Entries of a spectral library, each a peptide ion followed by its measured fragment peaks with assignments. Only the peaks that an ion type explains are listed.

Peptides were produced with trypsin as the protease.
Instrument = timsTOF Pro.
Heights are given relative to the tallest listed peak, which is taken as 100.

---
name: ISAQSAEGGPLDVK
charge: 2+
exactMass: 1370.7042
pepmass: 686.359
mass: [361.21, 400.22, 541.78, 550.78, 571.34, 620.81, 628.37, 796.41, 814.43, 885.46, 972.50]
height: [8, 15, 12, 8, 17, 12, 35, 7, 40, 49, 100]
label: ["y3+", "b4+", "y11-H2O++", "y11++", "y5+", "y13-H2O++", "y6+", "y8-H2O+", "y8+", "y9+", "y10+"]
ID confidence: 0.98

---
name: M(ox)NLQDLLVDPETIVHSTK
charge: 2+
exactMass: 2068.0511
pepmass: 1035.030
mass: [375.16, 470.26, 472.25, 503.23, 571.32, 618.25, 677.36, 684.41, 714.31, 731.34, 826.41, 844.43, 993.54, 1003.03, 1011.54, 1026.52, 1091.57, 1108.57, 1126.57, 1225.66, 1338.72, 1807.98, 2069.05]
height: [3, 2, 2, 1, 3, 3, 2, 4, 2, 6, 2, 8, 3, 3, 9, 3, 2, 2, 4, 2, 2, 6, 100]
label: ["b3+", "LQDL internal", "y4+", "b4+", "y5+", "b5+", "PETIVH internal", "y6+", "b6-NH3+", "b6+", "b7-H2O+", "b7+", "y9-H2O+", "precursor-CH4SO++", "y9+", "precursor-NH3++", "b10-CH4SO+", "y10-H2O+", "y10+", "y11+", "y12+", "y16+", "precursor+"]
ID confidence: 0.99